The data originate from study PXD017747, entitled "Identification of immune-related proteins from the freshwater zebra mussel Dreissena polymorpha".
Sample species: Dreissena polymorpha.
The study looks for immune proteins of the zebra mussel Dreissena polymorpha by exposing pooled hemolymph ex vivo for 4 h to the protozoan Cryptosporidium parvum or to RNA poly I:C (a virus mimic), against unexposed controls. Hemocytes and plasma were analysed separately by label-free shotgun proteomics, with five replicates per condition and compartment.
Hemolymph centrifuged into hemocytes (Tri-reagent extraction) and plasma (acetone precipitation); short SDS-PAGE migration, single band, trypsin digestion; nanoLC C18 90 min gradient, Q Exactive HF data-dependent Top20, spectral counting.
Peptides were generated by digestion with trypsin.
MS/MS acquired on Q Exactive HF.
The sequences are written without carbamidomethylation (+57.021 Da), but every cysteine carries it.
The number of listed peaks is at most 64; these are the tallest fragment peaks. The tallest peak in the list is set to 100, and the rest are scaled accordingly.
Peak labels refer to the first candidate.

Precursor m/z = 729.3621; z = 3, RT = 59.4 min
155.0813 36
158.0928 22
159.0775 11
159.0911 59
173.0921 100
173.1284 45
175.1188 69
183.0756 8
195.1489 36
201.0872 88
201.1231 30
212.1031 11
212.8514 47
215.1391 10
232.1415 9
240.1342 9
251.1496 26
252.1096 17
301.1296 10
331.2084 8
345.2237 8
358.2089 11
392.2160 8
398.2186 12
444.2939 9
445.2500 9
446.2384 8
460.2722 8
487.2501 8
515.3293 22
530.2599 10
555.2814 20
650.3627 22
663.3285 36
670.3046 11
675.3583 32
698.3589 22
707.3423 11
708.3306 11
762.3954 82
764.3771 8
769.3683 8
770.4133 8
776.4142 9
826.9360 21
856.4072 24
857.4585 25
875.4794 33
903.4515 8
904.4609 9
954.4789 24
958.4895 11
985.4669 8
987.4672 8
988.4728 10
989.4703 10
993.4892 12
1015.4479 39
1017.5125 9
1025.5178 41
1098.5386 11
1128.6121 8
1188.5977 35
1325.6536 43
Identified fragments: {"y4": 392.2160, "y5": 555.2814, "y6": 670.3046, "y7": 769.3683, "y9": 954.4789, "y10": 1025.5178, "y11": 1188.5977, "y12": 1325.6536, "y12++": 663.3285, "y14++": 776.4142, "y15++": 826.9360, "y18++": 993.4892, "b2": 201.0872, "y2-NH3": 201.1231, "b2-H2O": 183.0756, "a2": 173.0921}
Leading candidate: AEADFTLIHYAGKVDYSSAK, 99%
Error: -2.1 ppm | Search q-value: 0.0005 | Taxon: Dreissena polymorpha | Precursor neutral mass: 2185.064 Da | Order not fixed by the main ion series: A1-E2, A3-F5, G12-K13, S17-K20